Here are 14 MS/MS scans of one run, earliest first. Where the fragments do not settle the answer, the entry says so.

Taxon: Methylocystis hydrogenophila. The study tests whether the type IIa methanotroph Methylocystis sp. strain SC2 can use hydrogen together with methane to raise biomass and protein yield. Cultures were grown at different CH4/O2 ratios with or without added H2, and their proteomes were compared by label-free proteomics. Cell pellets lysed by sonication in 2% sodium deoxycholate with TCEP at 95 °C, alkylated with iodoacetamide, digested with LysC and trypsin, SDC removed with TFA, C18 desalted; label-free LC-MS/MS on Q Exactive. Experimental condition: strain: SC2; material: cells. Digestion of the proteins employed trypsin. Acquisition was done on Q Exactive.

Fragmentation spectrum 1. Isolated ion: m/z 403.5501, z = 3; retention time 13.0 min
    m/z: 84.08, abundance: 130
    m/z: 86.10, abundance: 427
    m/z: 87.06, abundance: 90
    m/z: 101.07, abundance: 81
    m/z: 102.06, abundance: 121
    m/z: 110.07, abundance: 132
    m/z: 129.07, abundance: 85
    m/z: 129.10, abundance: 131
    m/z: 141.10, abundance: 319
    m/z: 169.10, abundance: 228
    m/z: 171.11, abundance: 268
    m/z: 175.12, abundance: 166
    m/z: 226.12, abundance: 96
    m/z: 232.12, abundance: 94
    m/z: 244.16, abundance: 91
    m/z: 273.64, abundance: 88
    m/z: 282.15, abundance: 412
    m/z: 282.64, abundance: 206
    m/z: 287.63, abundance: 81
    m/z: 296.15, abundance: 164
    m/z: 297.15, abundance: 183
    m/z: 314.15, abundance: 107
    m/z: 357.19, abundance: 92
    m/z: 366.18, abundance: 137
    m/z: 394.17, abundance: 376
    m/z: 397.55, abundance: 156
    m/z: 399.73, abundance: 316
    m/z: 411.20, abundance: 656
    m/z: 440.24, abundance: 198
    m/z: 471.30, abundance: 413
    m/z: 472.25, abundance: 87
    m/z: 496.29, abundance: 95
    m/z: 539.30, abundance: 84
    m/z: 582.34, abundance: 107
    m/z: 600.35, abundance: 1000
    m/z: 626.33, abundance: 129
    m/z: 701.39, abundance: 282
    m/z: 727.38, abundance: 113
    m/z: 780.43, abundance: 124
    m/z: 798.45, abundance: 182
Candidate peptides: no reliable match
Measured neutral mass: 1207.628 Da

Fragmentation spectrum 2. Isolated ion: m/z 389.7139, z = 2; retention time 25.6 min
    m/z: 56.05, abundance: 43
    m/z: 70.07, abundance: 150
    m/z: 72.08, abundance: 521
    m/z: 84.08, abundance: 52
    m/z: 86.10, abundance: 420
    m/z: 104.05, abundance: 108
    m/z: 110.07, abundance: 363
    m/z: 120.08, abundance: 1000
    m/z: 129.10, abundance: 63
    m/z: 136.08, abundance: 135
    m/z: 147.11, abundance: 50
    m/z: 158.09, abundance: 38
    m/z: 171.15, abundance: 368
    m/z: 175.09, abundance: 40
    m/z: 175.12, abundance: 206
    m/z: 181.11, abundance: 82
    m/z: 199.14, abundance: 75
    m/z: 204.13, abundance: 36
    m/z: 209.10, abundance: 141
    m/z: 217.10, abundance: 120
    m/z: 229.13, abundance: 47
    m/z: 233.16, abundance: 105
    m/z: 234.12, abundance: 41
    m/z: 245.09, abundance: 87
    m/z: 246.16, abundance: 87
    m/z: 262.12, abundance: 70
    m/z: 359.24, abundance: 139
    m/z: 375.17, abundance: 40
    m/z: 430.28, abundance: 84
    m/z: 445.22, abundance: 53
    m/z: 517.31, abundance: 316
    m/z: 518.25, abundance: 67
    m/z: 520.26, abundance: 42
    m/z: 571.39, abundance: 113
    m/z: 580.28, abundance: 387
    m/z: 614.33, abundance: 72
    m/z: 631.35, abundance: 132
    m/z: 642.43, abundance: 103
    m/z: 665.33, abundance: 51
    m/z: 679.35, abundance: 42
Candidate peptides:
* FNSAIAR (98%)
Monoisotopic mass: 777.4133 Da | Explained intensity: 45% | Measured neutral mass: 777.413 Da
Annotated peaks:
Imm-L/I: 86.10
Imm-F: 120.08
y1-NH3: 158.09
y1: 175.12
y2-NH3: 229.13
a2: 234.12
b2-NH3: 245.09
y2: 246.16
b2: 262.12
y3: 359.24
y4: 430.28
y5: 517.31
y6-NH3: 614.33
y6: 631.35

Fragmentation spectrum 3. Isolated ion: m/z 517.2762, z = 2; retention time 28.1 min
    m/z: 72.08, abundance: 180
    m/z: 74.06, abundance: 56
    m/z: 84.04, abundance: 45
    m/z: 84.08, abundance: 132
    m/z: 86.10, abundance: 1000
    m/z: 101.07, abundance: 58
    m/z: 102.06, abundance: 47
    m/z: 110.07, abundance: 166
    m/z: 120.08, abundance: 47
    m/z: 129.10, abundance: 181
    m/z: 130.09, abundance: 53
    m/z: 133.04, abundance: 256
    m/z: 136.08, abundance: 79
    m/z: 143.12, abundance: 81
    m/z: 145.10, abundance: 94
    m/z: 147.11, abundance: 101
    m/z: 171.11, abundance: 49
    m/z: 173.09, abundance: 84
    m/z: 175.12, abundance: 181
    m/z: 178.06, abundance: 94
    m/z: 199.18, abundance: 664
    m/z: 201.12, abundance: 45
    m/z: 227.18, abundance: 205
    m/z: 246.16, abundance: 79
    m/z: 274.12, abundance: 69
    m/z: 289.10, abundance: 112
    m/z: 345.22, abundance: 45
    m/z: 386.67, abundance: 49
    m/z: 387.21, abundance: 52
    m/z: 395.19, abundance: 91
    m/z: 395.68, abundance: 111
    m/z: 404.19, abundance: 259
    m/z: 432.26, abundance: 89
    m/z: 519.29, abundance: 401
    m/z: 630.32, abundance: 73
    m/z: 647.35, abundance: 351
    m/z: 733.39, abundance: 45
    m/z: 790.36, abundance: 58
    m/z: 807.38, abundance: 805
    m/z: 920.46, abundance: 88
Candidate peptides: unassigned
Measured neutral mass: 1032.538 Da

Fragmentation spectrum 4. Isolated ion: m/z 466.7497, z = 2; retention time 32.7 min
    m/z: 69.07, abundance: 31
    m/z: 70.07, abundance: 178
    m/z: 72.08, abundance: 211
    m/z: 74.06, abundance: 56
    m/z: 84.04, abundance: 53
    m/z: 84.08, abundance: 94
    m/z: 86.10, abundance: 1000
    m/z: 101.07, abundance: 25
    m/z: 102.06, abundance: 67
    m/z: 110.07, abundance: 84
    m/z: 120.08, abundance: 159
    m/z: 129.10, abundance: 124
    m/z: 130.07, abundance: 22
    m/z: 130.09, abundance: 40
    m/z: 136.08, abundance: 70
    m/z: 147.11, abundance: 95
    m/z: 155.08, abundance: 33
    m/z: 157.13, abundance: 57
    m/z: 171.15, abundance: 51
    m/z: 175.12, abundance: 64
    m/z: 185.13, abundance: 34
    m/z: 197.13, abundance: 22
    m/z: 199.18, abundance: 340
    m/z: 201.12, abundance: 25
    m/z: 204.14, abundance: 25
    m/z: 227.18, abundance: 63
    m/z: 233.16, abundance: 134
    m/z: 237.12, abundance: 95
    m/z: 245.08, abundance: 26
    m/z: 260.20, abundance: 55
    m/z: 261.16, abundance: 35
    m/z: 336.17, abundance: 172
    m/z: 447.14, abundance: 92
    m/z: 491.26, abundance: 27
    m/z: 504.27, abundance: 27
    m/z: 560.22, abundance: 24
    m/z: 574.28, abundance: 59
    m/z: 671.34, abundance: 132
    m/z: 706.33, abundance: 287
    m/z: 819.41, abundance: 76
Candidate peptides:
* IISDDEIK (85%)
Monoisotopic mass: 931.4862 Da | Explained intensity: 58% | Measured neutral mass: 931.485 Da
Annotated peaks:
Imm-E-H2O: 84.04
Imm-K-NH3: 84.08
Imm-L/I: 86.10
Imm-E: 102.06
y1-H2O: 129.10
y1-NH3: 130.09
y1: 147.11
a2: 199.18
int IS: 201.12
b2: 227.18
int DE: 245.08
y2: 260.20
int SDDE: 447.14
y4: 504.27
y6: 706.33
y7: 819.41

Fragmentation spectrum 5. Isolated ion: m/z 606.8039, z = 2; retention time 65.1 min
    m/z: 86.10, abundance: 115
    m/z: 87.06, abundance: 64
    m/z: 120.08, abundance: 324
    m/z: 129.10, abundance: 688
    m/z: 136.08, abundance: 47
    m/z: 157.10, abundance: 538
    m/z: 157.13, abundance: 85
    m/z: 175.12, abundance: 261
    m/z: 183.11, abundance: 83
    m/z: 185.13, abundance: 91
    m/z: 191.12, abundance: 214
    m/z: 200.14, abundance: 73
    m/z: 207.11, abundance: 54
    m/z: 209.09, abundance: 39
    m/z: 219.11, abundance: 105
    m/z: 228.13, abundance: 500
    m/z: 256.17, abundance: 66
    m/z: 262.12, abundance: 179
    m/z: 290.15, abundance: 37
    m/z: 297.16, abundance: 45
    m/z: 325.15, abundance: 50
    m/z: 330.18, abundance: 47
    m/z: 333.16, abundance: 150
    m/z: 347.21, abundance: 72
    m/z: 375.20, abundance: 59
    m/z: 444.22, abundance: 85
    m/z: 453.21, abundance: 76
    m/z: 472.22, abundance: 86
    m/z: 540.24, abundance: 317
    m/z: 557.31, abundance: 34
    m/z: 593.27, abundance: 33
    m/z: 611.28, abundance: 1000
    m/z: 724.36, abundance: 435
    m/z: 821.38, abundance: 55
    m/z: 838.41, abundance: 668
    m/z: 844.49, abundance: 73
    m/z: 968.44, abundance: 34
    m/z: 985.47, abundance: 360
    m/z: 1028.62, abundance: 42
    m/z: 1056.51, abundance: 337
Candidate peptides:
* GIAFNVASYDR (75%)
Measured neutral mass: 1211.593 Da
Annotated peaks:
Imm-L/I: 86.10
Imm-N: 87.06
Imm-F: 120.08
Imm-Y: 136.08
y1: 175.12
y2: 290.15
int AFN: 333.16
y3: 453.21
y4: 540.24
y5-H2O: 593.27
y5: 611.28

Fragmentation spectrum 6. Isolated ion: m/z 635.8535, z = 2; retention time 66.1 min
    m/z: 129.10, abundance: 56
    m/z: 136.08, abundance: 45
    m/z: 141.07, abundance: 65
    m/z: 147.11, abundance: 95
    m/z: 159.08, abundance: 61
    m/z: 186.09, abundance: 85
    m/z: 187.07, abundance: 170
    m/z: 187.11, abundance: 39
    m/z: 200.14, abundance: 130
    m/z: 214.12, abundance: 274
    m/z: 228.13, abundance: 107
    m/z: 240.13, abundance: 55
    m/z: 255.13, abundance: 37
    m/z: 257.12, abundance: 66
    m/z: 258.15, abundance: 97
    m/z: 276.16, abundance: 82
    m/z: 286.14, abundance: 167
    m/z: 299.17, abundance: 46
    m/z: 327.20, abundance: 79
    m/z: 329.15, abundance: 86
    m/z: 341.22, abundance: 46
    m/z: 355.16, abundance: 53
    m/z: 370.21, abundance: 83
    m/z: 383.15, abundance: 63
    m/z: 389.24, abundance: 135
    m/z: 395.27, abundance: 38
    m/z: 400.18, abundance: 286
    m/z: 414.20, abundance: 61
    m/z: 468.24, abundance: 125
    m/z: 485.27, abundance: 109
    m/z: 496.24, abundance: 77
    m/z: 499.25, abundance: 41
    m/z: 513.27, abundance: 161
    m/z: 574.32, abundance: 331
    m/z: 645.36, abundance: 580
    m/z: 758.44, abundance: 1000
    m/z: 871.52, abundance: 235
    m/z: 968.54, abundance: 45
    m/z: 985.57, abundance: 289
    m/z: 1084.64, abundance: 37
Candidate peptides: no reliable match
Measured neutral mass: 1269.692 Da

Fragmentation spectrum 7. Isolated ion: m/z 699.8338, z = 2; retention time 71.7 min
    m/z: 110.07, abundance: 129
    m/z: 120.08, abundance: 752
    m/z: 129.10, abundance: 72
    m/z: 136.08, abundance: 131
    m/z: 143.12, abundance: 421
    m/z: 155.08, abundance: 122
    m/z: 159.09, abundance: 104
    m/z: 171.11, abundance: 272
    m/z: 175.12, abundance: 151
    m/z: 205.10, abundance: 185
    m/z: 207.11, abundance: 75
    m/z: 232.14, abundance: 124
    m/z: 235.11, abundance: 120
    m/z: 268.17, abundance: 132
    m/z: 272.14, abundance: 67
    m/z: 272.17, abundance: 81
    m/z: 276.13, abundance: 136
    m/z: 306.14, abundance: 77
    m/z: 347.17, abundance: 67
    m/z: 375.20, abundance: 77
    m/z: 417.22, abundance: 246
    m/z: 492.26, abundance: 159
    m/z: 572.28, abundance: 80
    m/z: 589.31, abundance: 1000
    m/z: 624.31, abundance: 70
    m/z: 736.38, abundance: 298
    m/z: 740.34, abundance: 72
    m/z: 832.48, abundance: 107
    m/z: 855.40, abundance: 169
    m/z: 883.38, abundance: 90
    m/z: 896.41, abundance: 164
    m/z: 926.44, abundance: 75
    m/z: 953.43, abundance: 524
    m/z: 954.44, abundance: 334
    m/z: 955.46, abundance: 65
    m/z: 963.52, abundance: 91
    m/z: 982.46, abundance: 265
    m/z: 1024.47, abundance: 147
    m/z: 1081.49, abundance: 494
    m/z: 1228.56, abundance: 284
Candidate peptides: unidentified
Measured neutral mass: 1397.653 Da

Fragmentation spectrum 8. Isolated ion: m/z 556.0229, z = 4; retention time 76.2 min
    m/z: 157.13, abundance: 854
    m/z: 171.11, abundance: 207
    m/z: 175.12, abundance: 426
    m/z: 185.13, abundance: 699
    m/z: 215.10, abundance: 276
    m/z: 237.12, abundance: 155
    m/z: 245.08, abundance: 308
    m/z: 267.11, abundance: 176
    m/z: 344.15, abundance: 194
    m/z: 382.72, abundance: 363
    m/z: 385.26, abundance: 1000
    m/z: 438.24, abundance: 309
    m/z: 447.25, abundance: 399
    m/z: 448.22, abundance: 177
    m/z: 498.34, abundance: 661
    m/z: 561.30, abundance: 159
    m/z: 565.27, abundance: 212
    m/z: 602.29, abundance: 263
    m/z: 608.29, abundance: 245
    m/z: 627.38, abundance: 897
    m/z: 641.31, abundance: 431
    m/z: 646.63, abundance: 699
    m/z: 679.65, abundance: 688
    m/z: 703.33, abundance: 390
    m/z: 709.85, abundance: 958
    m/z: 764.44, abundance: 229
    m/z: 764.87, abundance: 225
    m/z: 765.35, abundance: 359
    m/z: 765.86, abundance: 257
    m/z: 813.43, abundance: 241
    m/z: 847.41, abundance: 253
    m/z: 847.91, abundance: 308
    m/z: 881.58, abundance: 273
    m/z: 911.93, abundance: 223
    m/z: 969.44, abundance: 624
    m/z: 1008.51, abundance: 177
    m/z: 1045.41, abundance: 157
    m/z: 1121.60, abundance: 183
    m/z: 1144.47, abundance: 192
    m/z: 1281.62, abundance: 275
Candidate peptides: no peptide assigned
Measured neutral mass: 2220.062 Da

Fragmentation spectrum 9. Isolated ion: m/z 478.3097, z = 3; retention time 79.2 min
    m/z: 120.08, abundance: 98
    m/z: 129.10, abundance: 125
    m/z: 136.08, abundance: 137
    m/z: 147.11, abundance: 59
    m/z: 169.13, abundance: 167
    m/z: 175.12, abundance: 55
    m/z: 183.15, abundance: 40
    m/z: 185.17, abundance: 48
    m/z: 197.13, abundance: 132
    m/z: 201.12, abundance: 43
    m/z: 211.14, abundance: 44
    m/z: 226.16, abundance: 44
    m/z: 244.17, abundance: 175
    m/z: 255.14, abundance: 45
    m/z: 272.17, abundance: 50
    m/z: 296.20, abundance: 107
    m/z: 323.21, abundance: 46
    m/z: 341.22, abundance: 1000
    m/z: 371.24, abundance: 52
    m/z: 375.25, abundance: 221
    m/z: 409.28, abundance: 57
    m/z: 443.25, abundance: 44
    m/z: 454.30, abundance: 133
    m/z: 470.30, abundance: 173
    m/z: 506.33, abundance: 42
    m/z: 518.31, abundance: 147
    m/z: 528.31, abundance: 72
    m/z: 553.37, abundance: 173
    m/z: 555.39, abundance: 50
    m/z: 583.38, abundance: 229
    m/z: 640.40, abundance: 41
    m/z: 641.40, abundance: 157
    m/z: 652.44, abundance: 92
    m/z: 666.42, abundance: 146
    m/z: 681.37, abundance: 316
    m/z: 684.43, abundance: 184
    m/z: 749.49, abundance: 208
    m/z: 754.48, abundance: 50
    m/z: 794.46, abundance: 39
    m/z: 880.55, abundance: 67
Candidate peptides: no confident match
Measured neutral mass: 1431.907 Da

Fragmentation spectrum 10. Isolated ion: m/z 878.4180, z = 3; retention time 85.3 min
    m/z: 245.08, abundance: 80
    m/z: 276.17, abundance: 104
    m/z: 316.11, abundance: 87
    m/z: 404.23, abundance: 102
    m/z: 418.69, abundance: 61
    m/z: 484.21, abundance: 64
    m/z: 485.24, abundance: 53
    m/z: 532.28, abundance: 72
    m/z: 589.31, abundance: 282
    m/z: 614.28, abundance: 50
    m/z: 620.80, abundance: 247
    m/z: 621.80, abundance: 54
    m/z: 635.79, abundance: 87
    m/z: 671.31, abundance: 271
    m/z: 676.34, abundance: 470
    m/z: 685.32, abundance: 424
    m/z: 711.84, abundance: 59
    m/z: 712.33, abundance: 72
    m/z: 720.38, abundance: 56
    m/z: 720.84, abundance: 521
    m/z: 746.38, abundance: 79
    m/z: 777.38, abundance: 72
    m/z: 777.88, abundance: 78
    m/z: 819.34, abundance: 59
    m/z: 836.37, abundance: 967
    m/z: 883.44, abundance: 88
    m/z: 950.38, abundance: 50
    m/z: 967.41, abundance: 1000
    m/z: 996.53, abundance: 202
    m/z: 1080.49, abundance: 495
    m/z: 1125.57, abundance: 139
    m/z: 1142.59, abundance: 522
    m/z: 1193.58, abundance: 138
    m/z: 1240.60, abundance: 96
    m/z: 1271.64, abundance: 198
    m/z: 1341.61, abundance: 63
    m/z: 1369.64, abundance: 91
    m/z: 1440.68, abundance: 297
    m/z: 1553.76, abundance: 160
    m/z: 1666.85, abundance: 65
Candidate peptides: no peptide assigned
Measured neutral mass: 2632.232 Da

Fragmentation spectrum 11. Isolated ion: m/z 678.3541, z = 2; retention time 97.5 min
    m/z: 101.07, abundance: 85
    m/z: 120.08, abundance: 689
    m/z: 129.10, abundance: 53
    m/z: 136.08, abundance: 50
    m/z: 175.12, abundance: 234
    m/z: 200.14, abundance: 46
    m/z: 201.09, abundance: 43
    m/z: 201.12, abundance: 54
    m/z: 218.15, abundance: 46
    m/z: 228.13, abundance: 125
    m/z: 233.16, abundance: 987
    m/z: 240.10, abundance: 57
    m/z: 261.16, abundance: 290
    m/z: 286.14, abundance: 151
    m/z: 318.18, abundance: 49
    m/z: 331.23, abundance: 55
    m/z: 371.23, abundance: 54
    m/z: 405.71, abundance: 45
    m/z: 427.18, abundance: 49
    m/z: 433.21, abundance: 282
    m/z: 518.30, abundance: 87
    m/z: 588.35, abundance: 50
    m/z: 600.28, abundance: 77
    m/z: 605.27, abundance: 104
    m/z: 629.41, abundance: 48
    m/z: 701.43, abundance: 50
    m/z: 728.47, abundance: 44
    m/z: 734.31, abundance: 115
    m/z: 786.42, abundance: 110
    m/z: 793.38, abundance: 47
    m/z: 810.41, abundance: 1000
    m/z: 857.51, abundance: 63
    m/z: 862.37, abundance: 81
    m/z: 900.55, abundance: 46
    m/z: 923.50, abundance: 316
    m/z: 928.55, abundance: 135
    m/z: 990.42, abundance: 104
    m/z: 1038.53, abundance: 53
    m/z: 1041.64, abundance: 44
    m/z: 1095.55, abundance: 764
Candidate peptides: unknown
Measured neutral mass: 1354.694 Da

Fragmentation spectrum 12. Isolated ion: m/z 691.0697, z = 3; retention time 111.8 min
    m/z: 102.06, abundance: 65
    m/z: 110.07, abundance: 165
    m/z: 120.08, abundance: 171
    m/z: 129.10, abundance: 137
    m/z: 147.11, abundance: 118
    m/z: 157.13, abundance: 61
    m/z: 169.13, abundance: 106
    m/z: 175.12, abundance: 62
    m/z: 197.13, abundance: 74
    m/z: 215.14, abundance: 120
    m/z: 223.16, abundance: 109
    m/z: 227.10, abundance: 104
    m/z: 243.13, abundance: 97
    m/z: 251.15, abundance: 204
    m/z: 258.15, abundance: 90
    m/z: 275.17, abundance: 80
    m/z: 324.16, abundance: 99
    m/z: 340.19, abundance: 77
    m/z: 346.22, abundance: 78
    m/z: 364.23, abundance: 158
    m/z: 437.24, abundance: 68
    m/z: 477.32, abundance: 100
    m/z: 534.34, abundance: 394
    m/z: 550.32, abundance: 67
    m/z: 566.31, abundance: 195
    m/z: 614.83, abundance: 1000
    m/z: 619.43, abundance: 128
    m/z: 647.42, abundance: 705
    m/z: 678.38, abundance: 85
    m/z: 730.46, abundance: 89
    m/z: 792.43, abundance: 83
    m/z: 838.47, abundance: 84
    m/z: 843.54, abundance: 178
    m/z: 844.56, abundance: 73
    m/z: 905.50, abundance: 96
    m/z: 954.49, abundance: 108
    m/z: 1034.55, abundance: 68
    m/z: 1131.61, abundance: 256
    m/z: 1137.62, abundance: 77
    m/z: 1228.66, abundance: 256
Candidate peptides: no peptide assigned
Measured neutral mass: 2070.187 Da

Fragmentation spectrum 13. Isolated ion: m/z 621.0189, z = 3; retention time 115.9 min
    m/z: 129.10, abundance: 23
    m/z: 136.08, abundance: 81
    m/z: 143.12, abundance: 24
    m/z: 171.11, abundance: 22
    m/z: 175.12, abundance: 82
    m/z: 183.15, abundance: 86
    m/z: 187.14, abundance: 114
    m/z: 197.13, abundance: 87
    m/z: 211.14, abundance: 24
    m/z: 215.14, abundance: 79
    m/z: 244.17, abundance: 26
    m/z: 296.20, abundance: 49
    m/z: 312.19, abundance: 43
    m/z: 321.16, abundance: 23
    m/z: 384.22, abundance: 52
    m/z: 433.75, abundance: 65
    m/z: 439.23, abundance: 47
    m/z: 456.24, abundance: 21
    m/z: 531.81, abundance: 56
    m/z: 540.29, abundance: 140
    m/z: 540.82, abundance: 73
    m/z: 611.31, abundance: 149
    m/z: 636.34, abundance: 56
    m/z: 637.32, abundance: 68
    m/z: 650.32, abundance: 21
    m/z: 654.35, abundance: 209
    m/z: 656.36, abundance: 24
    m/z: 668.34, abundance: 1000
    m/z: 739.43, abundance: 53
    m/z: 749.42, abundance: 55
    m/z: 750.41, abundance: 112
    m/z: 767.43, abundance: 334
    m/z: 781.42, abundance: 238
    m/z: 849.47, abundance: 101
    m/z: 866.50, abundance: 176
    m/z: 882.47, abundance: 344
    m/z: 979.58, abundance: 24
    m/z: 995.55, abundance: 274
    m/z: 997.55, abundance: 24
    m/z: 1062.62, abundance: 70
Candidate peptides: unidentified
Measured neutral mass: 1860.035 Da

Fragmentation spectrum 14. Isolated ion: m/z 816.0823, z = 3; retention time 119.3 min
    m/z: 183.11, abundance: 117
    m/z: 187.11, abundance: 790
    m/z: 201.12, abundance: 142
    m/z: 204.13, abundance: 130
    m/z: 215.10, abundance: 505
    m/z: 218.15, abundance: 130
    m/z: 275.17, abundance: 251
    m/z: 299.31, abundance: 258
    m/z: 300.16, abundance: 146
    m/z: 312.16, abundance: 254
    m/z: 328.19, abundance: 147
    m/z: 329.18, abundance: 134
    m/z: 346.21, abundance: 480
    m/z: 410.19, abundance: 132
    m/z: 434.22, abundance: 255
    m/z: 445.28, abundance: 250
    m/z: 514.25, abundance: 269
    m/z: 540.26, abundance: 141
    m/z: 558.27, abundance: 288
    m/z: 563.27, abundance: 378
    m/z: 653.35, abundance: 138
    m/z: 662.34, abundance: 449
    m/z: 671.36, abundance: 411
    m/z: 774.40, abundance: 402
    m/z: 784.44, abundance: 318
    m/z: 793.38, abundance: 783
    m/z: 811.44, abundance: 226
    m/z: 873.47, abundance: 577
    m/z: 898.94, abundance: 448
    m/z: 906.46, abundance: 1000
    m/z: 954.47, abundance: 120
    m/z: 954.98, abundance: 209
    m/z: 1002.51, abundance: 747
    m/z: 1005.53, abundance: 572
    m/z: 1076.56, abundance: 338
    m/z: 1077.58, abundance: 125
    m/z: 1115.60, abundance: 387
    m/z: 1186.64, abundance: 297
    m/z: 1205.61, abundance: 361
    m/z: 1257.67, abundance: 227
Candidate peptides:
* DVLDALQSFEAAAIEVDDVVAAGK (99%)
Monoisotopic mass: 2445.2275 Da | Explained intensity: 43% | Measured neutral mass: 2445.225 Da
Annotated peaks:
a2: 187.11
y2: 204.13
b2: 215.10
y3: 275.17
int LDA: 300.16
b3: 328.19
y4-NH3: 329.18
y4: 346.21
y5: 445.28
b5: 514.25
y8: 774.40
y9: 873.47
y10: 1002.51
y11: 1115.60
y12: 1186.64
y13: 1257.67